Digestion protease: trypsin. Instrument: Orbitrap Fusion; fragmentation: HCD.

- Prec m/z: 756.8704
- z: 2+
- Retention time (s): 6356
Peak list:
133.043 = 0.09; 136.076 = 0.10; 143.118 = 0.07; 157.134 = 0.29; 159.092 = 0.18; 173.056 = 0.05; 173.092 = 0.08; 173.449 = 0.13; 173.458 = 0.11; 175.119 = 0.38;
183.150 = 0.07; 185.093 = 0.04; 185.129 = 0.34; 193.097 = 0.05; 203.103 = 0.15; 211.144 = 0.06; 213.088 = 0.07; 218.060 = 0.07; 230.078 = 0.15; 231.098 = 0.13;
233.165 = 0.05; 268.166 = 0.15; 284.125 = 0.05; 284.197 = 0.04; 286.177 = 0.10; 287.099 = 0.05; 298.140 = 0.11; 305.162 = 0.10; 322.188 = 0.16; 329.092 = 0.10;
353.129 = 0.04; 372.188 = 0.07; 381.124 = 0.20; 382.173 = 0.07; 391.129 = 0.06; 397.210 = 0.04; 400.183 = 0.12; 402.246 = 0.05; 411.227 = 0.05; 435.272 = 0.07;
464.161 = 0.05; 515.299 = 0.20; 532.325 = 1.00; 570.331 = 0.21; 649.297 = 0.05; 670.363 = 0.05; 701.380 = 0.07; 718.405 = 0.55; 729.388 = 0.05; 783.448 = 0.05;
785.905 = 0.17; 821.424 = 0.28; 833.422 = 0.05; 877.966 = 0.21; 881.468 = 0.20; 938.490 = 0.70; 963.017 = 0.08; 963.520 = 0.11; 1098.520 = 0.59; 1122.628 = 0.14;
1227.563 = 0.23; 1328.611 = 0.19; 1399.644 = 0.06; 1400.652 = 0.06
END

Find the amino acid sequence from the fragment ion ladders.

The precursor at m/z 756.8704, charge 2+, has a neutral mass of 1511.726 Da.

The y series goes from the C-terminus, and its starting value is water plus a proton (19.018):
y1 175.119: +156.101 = R
y2 322.188: +147.069 = F
y3 435.272: +113.084 = L/I
y4 532.325: +97.053 = P
y5 718.405: +186.080 = W
y6 881.468: +163.063 = Y
y7 938.490: +57.022 = G
y8 1098.520: +160.030 = C(+57.02)
y9 1227.563: +129.043 = E
y10 1328.611: +101.048 = T
y11 1399.644: +71.033 = A
Spacing between the final y ion and MH+: 113.09 = L/I

b ladder, read from the N-terminal end, beginning with a proton (1.007):
b2 185.129: +184.122 = a gap that may be A + L/I (this step gives no order)
b3 286.177: +101.048 = T

Match: LATEC[Carbamidomethyl]GYWPIFR, calculated mass 1511.723 Da. The mass differences alone cannot distinguish L from I.

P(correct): 0.99
Peak assignments: 175.119 [y_1], 322.188 [y_2], 435.272 [y_3], 532.325 [y_4], 718.405 [y_5], 881.468 [y_6], 938.490 [y_7], 1098.520 [y_8], 1227.563 [y_9], 1328.611 [y_10], 1399.644 [y_11], 185.129 [b_2], 286.177 [b_3], 305.162 [y_2-NH3], 515.299 [y_4-NH3], 701.380 [y_5-NH3], 268.166 [b_3-H2O], 397.210 [b_4-H2O], 157.134 [a_2], 173.092 [internal AT], 183.150 [internal PI-CO], 203.103 [internal TE-CO], 211.144 [internal PI], 213.088 [internal TE-H2O], 218.060 [internal C[Carbamidomethyl]G], 231.098 [internal TE], 381.124 [internal C[Carbamidomethyl]GY], 391.129 [internal TEC[Carbamidomethyl]], 133.043 [imm(C(cam))], 136.076 [imm(Y)], 159.092 [imm(W)], 1400.652 [y_11 iso1]